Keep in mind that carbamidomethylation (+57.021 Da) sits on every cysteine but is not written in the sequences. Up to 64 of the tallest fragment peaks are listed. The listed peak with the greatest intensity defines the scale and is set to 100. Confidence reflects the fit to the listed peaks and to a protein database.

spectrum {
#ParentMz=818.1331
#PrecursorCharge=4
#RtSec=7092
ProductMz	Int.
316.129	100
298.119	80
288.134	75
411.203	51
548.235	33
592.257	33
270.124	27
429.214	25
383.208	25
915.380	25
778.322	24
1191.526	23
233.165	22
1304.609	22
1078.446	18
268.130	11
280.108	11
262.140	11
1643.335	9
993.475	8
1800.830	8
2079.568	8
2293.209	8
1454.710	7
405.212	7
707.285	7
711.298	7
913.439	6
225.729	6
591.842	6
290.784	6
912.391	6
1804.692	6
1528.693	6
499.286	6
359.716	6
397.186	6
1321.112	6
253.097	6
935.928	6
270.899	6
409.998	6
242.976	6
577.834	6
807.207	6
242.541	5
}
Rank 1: EWLFPTSFDYLAAEASHLIYHADSNEDK
Probability correct: 0.90
Close rivals: none
Calculated monoisotopic mass: 3268.4989 Da; Backbone bonds with an ion: 12 of 27; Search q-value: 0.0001; Neutral mass: 3268.503 Da; Residues the ladder does not order: E1-W2, F4-L11, A12-A15, S16-H17, S24-E26, D27-K28
Fragment ions: y2 at 262.140, a2 at 288.134, b2-H2O at 298.119, b2 at 316.129, b3-H2O at 411.203, b3 at 429.214, internal-PTSFD at 548.235, y5 at 592.257, y6 at 707.285, internal-PTSFDY at 711.298, y7 at 778.322, y8 at 915.380, y17^2 at 935.928, y9 at 1078.446, y10 at 1191.526, y11 at 1304.609, y13 at 1528.693

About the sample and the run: Proteolytic enzyme: trypsin. The experiment used Q Exactive as its mass spectrometer.